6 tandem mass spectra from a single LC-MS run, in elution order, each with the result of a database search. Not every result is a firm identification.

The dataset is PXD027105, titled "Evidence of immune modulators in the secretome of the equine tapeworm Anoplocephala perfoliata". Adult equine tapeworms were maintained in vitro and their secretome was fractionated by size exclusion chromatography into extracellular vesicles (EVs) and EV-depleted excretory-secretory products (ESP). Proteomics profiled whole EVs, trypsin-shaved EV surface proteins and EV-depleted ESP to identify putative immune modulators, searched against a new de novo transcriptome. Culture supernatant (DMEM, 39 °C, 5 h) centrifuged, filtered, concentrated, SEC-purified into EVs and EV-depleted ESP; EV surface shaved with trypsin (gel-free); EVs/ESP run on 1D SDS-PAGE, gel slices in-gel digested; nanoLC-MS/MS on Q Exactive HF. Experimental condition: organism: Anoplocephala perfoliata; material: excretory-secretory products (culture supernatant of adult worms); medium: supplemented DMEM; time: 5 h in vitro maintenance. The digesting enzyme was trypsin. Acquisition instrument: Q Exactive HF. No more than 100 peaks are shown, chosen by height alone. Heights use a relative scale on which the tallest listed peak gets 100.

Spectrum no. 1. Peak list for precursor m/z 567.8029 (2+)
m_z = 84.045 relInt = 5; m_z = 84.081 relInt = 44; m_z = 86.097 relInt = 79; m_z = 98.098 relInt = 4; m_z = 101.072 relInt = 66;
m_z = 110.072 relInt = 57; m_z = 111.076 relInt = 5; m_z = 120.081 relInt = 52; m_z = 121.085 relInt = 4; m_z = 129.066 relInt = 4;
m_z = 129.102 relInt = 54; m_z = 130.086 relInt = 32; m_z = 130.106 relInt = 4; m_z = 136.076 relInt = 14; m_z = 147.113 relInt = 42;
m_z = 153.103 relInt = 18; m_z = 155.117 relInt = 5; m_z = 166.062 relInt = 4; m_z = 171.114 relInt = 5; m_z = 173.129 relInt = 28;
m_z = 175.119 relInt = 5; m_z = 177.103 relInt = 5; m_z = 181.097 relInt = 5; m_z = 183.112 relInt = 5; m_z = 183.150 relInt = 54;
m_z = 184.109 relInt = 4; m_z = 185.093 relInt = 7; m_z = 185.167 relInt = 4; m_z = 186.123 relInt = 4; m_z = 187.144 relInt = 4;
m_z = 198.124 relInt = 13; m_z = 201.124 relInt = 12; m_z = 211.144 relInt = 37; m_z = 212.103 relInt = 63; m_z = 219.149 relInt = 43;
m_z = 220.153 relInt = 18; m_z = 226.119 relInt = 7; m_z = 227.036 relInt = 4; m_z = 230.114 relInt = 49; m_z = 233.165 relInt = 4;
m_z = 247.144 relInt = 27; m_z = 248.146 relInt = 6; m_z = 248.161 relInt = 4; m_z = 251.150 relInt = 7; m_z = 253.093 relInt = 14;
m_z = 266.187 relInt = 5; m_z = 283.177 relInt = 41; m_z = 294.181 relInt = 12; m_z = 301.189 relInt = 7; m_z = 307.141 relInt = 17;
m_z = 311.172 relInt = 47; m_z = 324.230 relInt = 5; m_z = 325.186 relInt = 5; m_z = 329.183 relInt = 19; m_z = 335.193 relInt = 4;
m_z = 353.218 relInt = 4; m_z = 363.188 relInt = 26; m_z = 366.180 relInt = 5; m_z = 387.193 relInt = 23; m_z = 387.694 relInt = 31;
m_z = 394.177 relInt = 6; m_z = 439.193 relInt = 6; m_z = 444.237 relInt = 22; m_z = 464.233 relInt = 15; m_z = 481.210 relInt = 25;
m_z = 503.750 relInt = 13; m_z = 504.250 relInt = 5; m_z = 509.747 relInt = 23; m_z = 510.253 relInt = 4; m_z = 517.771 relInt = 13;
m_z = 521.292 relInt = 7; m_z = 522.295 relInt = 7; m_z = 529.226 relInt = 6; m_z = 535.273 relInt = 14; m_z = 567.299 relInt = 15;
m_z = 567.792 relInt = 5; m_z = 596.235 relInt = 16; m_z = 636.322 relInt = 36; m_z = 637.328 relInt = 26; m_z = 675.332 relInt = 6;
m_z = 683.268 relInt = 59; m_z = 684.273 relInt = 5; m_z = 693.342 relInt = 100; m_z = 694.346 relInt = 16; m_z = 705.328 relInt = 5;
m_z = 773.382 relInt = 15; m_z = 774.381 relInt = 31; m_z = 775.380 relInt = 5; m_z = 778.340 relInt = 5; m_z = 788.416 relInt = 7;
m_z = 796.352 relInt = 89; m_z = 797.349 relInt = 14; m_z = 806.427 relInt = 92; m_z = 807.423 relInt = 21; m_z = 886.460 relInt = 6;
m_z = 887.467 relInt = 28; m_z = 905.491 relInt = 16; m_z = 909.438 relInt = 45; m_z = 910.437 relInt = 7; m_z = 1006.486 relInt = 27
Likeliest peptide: GATVIGTATSEK (99%)
Theoretical neutral mass: 1133.5928 Da
Error: -1.4 ppm
Bond coverage: 9 of 11
Observed mass: 1133.591 Da
Matched peaks:
- 84.045: imm(E-H2O)
- 84.081: imm(K-NH3)
- 86.097: imm(L/I)
- 101.072: a(2)
- 129.066: b(2)
- 129.102: y(1)-H2O
- 130.086: y(1)-NH3
- 130.106: y(1)-H2O iso1
- 147.113: y(1)
- 171.114: internal IG
- 173.129: internal TV-CO
- 183.112: internal TV-H2O
- 201.124: internal TV
- 212.103: b(3)-H2O
- 230.114: b(3)
- 301.189: a(4)
- 311.172: b(4)-H2O
- 329.183: b(4)
- 363.188: y(3)
- 464.233: y(4)
- 535.273: y(5)
- 636.322: y(6)
- 637.328: y(6) iso1
- 675.332: y(7)-H2O
- 693.342: y(7)
- 694.346: y(7) iso1
- 788.416: y(8)-H2O
- 806.427: y(8)
- 807.423: y(8) iso1
- 905.491: y(9)

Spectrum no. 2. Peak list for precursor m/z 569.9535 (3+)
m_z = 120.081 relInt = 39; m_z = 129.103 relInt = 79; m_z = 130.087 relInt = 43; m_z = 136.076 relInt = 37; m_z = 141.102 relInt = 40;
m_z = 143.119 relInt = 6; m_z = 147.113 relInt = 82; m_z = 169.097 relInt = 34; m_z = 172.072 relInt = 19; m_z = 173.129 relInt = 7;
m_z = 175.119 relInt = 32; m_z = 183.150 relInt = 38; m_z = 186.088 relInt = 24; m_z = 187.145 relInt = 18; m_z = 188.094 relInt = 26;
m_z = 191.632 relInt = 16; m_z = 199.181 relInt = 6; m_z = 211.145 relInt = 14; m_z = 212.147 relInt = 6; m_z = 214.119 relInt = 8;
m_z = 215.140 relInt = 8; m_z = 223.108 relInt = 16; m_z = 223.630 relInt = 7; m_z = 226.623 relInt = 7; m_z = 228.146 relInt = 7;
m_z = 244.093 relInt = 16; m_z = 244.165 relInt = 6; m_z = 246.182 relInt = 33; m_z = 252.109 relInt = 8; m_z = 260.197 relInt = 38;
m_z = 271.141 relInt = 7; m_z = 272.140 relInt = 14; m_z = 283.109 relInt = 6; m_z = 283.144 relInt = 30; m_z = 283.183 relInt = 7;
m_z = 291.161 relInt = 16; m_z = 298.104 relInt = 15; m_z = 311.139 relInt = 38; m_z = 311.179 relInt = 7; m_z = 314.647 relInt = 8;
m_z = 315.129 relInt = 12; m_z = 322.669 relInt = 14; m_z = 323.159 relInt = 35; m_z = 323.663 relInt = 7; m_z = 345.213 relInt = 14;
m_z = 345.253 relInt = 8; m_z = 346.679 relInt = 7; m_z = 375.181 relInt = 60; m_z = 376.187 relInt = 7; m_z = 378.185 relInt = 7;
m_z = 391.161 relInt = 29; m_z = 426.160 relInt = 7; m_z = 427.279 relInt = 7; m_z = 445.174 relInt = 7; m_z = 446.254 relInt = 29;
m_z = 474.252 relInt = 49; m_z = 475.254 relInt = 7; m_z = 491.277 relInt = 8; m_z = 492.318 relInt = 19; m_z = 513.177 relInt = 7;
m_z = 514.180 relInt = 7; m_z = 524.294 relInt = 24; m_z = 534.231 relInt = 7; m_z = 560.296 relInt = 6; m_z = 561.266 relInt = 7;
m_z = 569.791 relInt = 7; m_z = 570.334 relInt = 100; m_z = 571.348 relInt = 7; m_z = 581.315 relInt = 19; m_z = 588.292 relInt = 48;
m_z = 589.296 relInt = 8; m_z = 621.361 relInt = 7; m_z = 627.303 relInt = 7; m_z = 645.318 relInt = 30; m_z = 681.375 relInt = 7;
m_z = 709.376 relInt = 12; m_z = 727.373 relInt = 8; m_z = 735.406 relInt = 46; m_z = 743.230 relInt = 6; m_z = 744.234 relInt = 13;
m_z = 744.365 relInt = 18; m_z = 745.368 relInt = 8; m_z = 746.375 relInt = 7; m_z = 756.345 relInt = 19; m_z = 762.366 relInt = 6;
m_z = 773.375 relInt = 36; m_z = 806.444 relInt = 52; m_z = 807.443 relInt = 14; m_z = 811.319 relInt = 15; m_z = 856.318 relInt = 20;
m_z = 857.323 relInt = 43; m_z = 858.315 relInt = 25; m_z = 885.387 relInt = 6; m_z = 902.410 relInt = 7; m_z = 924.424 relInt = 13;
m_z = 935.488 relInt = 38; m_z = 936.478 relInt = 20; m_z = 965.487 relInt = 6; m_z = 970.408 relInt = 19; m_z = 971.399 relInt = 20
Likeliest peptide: RAM[Oxidation]VNGQEANEFVVK (99%)
Theoretical neutral mass: 1706.8410 Da
Error: -1.4 ppm
Bond coverage: 13 of 14
Observed mass: 1706.839 Da
Matched peaks:
- 120.081: imm(F)
- 129.103: y(1)-H2O
- 130.087: y(1)-NH3
- 147.113: y(1)
- 173.129: y(3)++
- 188.094: b(3)++
- 228.146: b(2)
- 246.182: y(2)
- 271.141: internal VNG
- 314.647: b(6)-NH3++
- 315.129: internal GQE
- 323.159: b(6)++
- 323.663: b(6)++ iso1
- 345.253: y(3)
- 375.181: b(3)
- 376.187: internal EFV
- 378.185: b(7)-H2O++
- 391.161: internal NEF
- 446.254: a(4)
- 474.252: b(4)
- 475.254: internal EFVV
- 492.318: y(4)
- 524.294: b(5)-CH4SO
- 560.296: a(5)
- 581.315: b(6)-CH4SO
- 588.292: b(5)
- 589.296: b(5) iso1
- 621.361: y(5)
- 627.303: b(6)-H2O
- 645.318: b(6)
- 709.376: b(7)-CH4SO
- 735.406: y(6)
- 756.345: b(7)-NH3
- 773.375: b(7)
- 806.444: y(7)
- 807.443: y(7) iso1
- 885.387: b(8)-NH3
- 902.410: b(8)
- 935.488: y(8)

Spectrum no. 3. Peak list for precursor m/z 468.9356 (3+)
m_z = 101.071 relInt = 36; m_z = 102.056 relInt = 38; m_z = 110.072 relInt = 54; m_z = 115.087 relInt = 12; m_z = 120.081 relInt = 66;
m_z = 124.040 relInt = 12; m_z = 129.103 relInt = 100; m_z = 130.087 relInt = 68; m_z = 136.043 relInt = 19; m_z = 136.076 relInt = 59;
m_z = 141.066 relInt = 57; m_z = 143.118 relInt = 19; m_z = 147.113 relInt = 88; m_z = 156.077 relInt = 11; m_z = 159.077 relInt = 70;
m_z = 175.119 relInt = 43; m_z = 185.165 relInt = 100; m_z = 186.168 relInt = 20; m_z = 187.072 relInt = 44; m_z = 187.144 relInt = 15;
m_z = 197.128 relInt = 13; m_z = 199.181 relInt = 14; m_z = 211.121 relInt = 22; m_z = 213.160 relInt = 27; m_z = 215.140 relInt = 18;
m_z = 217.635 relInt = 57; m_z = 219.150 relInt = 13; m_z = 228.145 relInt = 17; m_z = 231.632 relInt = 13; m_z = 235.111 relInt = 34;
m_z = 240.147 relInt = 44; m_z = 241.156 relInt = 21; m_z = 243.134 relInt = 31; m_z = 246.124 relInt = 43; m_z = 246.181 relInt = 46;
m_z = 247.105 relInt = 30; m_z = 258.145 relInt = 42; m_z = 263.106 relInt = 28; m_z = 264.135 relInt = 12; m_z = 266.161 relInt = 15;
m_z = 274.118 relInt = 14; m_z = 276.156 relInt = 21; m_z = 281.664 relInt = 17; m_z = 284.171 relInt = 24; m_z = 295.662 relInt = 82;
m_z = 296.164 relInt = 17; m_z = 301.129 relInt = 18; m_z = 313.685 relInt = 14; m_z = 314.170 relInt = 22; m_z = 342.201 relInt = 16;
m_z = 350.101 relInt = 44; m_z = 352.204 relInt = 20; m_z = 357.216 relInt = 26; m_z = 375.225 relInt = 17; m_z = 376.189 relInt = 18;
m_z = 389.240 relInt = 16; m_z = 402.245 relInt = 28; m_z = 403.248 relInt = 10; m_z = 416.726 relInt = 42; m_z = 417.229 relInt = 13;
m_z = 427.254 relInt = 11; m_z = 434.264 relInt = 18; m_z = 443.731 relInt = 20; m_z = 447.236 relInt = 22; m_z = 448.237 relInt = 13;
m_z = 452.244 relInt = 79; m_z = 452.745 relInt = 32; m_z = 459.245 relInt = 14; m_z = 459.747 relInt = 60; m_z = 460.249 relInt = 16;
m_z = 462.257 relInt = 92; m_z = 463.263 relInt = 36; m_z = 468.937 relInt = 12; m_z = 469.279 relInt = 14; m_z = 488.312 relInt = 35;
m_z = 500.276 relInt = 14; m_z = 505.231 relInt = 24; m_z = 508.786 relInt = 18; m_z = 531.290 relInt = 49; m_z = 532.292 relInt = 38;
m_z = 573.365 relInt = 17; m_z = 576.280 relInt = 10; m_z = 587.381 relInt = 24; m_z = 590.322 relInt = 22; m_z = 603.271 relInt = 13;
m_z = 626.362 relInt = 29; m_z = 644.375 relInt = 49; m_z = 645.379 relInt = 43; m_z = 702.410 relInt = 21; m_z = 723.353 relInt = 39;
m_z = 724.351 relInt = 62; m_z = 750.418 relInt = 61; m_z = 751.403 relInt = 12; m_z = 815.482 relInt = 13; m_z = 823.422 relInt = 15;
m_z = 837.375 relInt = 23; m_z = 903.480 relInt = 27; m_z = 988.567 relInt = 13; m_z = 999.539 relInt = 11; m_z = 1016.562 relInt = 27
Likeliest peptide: ARPHQLEAIIEK (50%); else ARPHQLEALIEK (50%)
Mass alone cannot separate the I and L versions.
Observed mass: 1403.785 Da
Matched peaks (best match):
- 101.071: imm(Q)
- 102.056: imm(E)
- 110.072: imm(H)
- 129.103: y(1)-H2O
- 130.087: y(1)-NH3
- 147.113: y(1)
- 211.121: b(2)-NH3
- 228.145: b(2)
- 231.632: b(4)++
- 258.145: y(2)-H2O
- 276.156: y(2)
- 295.662: b(5)++
- 296.164: b(5)++ iso1
- 314.170: internal LEA
- 352.204: b(6)++
- 389.240: y(3)
- 416.726: b(7)++
- 417.229: b(7)++ iso1
- 427.254: internal LEAI
- 434.264: a(4)
- 443.731: b(8)-NH3++
- 452.244: b(8)++
- 452.745: b(8)++ iso1
- 462.257: b(4)
- 463.263: b(4) iso1
- 468.937: p+++
- 500.276: b(9)-NH3++
- 508.786: b(9)++
- 573.365: y(5)
- 590.322: b(5)
- 702.410: y(6)
- 815.482: y(7)
- 903.480: b(8)
- 988.567: a(9)
- 999.539: b(9)-NH3
- 1016.562: b(9)

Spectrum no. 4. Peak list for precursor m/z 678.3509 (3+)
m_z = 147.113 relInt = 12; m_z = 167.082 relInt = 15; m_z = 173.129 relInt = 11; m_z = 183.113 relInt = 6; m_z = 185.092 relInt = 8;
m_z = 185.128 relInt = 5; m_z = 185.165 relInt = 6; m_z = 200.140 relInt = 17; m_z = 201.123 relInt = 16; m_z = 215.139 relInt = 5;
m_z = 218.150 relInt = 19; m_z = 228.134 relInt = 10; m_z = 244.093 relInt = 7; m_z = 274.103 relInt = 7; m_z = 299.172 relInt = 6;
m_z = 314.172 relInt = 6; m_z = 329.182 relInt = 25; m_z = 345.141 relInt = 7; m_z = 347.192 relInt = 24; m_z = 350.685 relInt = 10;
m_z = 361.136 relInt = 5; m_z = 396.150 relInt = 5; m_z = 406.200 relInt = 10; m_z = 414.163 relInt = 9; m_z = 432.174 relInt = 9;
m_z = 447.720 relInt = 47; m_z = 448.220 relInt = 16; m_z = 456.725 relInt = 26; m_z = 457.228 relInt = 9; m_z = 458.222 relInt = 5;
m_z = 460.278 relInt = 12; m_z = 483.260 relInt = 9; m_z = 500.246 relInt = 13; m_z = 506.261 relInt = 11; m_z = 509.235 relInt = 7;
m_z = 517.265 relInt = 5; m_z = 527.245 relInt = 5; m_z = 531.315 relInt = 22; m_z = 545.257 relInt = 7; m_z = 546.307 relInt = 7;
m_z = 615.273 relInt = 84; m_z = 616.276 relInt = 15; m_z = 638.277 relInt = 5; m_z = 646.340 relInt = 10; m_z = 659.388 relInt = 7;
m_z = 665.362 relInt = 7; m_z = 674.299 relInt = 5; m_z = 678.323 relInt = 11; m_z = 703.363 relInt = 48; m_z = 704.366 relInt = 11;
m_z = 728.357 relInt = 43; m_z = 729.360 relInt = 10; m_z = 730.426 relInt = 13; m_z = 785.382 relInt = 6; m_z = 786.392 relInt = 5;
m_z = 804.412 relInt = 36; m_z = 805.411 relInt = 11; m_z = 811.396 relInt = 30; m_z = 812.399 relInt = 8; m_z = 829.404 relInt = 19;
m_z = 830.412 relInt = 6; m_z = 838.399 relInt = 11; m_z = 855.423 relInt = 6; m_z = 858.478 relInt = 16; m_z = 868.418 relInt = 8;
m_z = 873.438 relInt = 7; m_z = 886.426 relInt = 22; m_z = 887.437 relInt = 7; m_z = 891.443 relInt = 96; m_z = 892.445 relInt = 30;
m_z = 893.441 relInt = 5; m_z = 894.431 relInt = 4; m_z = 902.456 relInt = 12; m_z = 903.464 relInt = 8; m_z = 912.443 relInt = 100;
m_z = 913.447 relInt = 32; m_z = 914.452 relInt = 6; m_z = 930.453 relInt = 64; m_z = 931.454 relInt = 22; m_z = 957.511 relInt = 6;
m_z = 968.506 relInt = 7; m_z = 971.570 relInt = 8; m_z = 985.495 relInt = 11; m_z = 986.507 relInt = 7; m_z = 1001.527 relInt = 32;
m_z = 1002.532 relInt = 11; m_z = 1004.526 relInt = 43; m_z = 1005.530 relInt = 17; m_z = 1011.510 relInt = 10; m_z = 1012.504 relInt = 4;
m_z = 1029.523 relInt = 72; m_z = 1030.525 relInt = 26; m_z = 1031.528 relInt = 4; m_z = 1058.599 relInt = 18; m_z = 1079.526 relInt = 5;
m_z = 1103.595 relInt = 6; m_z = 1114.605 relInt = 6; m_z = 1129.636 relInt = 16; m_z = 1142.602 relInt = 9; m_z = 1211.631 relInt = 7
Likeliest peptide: DRVEDITTVISAGDTIEAK (99%)
Theoretical neutral mass: 2032.0324 Da
Error: -0.8 ppm
Bond coverage: 12 of 18
Observed mass: 2032.031 Da
Matched peaks:
- 147.113: y(1)
- 200.140: y(2)-H2O
- 201.123: y(2)-NH3
- 215.139: internal IT
- 218.150: y(2)
- 244.093: internal AGD
- 274.103: internal GDT
- 314.172: internal IEA
- 329.182: y(3)-H2O
- 345.141: internal AGDT
- 347.192: y(3)
- 406.200: b(7)-H2O++
- 456.725: b(8)-H2O++
- 457.228: internal VEDI
- 460.278: y(4)
- 500.246: b(4)
- 506.261: b(9)-H2O++
- 615.273: b(5)
- 616.276: b(5) iso1
- 728.357: b(6)
- 729.360: b(6) iso1
- 804.412: y(8)
- 805.411: y(8) iso1
- 811.396: b(7)-H2O
- 812.399: b(7)-H2O iso1
- 829.404: b(7)
- 830.412: b(7) iso1
- 873.438: y(9)-H2O
- 891.443: y(9)
- 892.445: y(9) iso1
- 893.441: y(9) iso2
- 902.456: a(8)
- 903.464: a(8) iso1
- 912.443: b(8)-H2O
- 913.447: b(8)-H2O iso1
- 914.452: b(8)-H2O iso2
- 930.453: b(8)
- 931.454: b(8) iso1
- 1001.527: a(9)
- 1002.532: a(9) iso1
- 1004.526: y(10)
- 1005.530: y(10) iso1
- 1011.510: b(9)-H2O
- 1029.523: b(9)
- 1030.525: b(9) iso1
- 1031.528: b(9) iso2
- 1103.595: y(11)
- 1114.605: a(10)
- 1142.602: b(10)
- 1211.631: b(11)-H2O

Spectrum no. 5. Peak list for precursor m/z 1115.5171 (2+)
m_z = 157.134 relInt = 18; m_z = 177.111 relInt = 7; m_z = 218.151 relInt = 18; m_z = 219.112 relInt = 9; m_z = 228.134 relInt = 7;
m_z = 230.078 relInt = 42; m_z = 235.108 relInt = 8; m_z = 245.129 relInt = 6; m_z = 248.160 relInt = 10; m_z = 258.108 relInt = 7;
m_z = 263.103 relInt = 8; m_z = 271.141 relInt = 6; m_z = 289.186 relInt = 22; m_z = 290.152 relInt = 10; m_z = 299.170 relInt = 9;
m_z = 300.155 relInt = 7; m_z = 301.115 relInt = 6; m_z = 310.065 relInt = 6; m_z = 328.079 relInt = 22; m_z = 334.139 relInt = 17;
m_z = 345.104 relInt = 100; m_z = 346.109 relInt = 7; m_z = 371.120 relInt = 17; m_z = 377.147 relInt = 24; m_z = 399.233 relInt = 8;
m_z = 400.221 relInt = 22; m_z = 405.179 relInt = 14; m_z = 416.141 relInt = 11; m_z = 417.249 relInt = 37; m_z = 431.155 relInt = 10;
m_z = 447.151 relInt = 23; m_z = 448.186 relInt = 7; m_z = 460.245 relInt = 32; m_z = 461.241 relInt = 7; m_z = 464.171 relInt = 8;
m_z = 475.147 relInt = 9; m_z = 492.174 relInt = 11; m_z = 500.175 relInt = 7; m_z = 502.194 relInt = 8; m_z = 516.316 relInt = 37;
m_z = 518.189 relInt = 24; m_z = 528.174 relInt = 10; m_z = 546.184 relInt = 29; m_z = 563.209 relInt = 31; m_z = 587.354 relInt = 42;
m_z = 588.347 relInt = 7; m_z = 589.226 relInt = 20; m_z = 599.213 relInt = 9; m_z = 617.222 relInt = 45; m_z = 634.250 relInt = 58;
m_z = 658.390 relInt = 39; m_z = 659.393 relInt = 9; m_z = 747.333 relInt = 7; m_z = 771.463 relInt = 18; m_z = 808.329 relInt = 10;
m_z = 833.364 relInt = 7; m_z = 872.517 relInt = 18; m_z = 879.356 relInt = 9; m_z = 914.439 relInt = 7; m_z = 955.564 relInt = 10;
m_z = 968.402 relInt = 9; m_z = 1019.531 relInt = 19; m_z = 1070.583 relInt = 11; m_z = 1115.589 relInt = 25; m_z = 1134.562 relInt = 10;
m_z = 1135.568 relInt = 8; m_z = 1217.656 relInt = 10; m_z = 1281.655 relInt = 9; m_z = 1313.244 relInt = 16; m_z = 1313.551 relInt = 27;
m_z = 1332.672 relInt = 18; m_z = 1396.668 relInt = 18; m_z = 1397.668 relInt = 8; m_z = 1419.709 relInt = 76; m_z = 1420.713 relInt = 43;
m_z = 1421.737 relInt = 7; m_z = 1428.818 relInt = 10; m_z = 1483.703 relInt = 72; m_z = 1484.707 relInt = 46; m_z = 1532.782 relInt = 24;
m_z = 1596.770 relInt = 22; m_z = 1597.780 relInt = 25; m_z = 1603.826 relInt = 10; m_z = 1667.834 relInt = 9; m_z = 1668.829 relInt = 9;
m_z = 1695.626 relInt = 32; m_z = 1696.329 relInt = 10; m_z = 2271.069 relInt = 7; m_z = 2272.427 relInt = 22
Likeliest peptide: DNDFAAISDFDM[Oxidation]TLAAVQAAK (99%)
Theoretical neutral mass: 2229.0260 Da
Error: -2.8 ppm
Bond coverage: 16 of 20
Observed mass: 2229.020 Da
Matched peaks:
- 218.151: y(2)
- 219.112: internal FA
- 228.134: internal VQ
- 230.078: b(2)
- 235.108: internal DF-CO
- 263.103: internal DF
- 271.141: internal QAA
- 289.186: y(3)
- 290.152: internal FAA
- 299.170: internal AVQ
- 328.079: b(3)-NH3
- 334.139: internal DFA
- 345.104: b(3)
- 346.109: b(3) iso1
- 377.147: internal NDF
- 399.233: y(4)-H2O
- 400.221: y(4)-NH3
- 405.179: internal DFAA
- 417.249: y(4)
- 448.186: internal NDFA
- 475.147: b(4)-NH3
- 492.174: b(4)
- 516.316: y(5)
- 546.184: b(5)-NH3
- 563.209: b(5)
- 587.354: y(6)
- 617.222: b(6)-NH3
- 634.250: b(6)
- 658.390: y(7)
- 659.393: y(7) iso1
- 747.333: b(7)
- 771.463: y(8)
- 872.517: y(9)
- 955.564: y(10)-CH4SO
- 1070.583: y(11)-CH4SO
- 1217.656: y(12)-CH4SO
- 1281.655: y(12)
- 1396.668: y(13)
- 1397.668: y(13) iso1
- 1419.709: y(14)-CH4SO
- 1420.713: y(14)-CH4SO iso1
- 1483.703: y(14)
- 1484.707: y(14) iso1
- 1596.770: y(15)
- 1597.780: y(15) iso1
- 1667.834: y(16)
- 1668.829: y(16) iso1

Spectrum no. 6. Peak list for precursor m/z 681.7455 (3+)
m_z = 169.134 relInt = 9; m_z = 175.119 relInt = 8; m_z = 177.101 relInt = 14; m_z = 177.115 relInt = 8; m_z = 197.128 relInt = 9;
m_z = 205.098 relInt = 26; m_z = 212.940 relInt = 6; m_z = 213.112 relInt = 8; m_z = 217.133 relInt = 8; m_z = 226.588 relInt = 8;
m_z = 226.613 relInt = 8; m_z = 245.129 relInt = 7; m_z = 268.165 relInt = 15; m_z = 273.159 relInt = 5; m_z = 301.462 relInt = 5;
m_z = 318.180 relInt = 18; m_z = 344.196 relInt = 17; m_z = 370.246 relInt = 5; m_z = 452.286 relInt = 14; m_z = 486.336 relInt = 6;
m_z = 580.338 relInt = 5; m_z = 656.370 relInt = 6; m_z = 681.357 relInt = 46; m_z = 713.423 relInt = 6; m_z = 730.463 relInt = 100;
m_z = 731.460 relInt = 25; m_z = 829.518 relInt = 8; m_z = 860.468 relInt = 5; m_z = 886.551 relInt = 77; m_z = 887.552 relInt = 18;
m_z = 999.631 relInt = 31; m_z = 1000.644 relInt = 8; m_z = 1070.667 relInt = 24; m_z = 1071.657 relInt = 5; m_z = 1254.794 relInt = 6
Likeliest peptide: GFIFGAPVALALGVPFVLVR (99%)
Theoretical neutral mass: 2042.2081 Da
Error: +3.2 ppm
Bond coverage: 11 of 19
Observed mass: 2042.215 Da
Matched peaks:
- 169.134: internal PV-CO
- 175.119: y(1)
- 177.101: a(2)
- 197.128: internal PV
- 205.098: b(2)
- 217.133: internal PF-CO
- 245.129: internal PF
- 268.165: internal APV
- 318.180: b(3)
- 344.196: internal VPF
- 370.246: y(3)-NH3
- 452.286: internal PVALA
- 486.336: y(4)
- 713.423: y(6)-NH3
- 730.463: y(6)
- 829.518: y(7)
- 860.468: b(9)
- 886.551: y(8)
- 887.552: y(8) iso1
- 999.631: y(9)
- 1070.667: y(10)
- 1254.794: y(12)